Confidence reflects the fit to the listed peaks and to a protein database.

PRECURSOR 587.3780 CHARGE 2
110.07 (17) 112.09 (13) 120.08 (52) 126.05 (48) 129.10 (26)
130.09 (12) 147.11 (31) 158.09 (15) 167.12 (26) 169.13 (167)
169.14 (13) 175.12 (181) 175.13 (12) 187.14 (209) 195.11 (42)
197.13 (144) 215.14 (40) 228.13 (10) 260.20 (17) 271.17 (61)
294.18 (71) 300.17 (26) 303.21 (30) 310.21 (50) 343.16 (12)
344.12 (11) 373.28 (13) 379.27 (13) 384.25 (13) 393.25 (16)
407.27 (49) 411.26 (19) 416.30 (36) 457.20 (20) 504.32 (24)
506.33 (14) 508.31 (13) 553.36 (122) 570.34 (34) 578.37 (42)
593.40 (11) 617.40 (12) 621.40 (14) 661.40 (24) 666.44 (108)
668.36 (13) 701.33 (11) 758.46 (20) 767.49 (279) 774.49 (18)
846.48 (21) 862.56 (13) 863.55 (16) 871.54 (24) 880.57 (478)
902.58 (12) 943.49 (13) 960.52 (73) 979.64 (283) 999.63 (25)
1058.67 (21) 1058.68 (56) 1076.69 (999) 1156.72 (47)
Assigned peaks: y(1) 175.12, y(2) 303.21, y(3) 416.30, y(4) 553.36, y(5) 666.44, y(6) 767.49, y(6)²⁺ 384.25, y(7) 880.57, y(8) 979.64, y(9) 1076.69, b(2) 195.11, b(3) 294.18, b(4) 407.27, b(5) 508.31, b(6) 621.40, b(7) 758.46, b(8) 871.54, b(9) 999.63, y(1)-NH3 158.09, y(7)-H2O 862.56, y(7)-NH3 863.55, y(9)-H2O 1058.68, a(2) 167.12, a(4) 379.27, a(6) 593.40, parent-H2O²⁺ 578.37, internal PV-CO 169.13, internal LT-CO 187.14, internal PV 197.13, internal LT 215.14, internal PVL 310.21, internal PVLT 411.26, internal PVLTLH 661.40, H immonium 110.07, R-NH3 immonium 112.09
Call: PPVLTLHLKR (99%)
Mass error: +1.8 ppm
Intensity explained: 84%
Bonds covered: 9 of 9
From protein: Ubiquitin carboxyl-terminal hydrolase 16 (USP16, Q9Y5T5)
Location: 690-699
Neutral mass: 1172.741 Da
Specificity: one end was not made by the enzyme
Stretches of unproven order: none

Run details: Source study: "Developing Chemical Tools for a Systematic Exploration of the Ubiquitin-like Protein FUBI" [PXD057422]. This sample is of Homo sapiens origin. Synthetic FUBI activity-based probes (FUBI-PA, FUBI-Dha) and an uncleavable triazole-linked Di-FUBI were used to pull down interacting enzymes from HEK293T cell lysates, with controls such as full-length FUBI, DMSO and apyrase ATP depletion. Sample conditions: strain: HEK293T; material: cell lysate pulldown; extract: neutravidin affinity pulldown. Digestion: trypsin. The spectra were recorded on Orbitrap Exploris 480. Fragment m/z values are singly charged equivalents where a charge could be assigned, and as recorded otherwise.